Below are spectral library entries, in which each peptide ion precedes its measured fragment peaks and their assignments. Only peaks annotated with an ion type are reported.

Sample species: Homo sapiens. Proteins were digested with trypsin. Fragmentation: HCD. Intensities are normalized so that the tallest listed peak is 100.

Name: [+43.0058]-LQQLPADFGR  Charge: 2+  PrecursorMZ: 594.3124
84.0450:6 Q-NH3 immonium
86.0970:32 L/I immonium
101.0713:19 Q immonium
120.0809:9 F immonium
129.1022:15 a1
157.0970:14 b1
175.1189:2 y1
214.1550:3 QL-CO internal
232.1405:3 y2
242.1495:21 QL internal
257.1241:18 QQ internal
268.1290:3 b2-NH3
285.1553:22 b2
331.6665:10 y6++
370.2081:20 QQL internal
379.2077:17 y3
396.1912:4 b3-NH3
413.2145:19 b3
494.2363:3 y4
507.2614:12 y9-H2O++
526.2994:5 b4
565.2784:3 y5
645.3035:2 y6-NH3
662.3252:100 y6
775.4089:18 y7
885.4539:2 y8-H2O
886.4421:7 y8-NH3
903.4625:16 y8
Est. probability: 0.99

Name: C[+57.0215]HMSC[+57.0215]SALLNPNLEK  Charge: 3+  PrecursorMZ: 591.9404
110.0717:14 H immonium
129.1022:35 y1-H2O
130.0861:10 y1-NH3
133.0432:9 a1
147.1124:20 y1
200.1390:18 LN-CO internal
212.1028:34 NP internal
228.1339:24 LN internal
258.1447:20 y2-H2O
298.0963:24 b2
300.6708:8 y5++
325.1877:16 LNP internal
389.2399:15 y3
408.6314:9 b7-H2O++
429.1330:16 b3
454.2289:17 PNLE internal
503.2819:9 y4
516.1652:11 b4
583.3118:10 y5-NH3
600.3350:100 y5
676.1941:10 b5
714.3781:61 y6
745.2192:25 b6-H2O
763.2305:21 b6
806.2695:10 a7
816.2572:36 b7-H2O
827.4602:49 y7
834.2668:66 b7
919.3516:9 a8
940.5508:16 y8
947.3497:38 b8
Est. probability: 0.99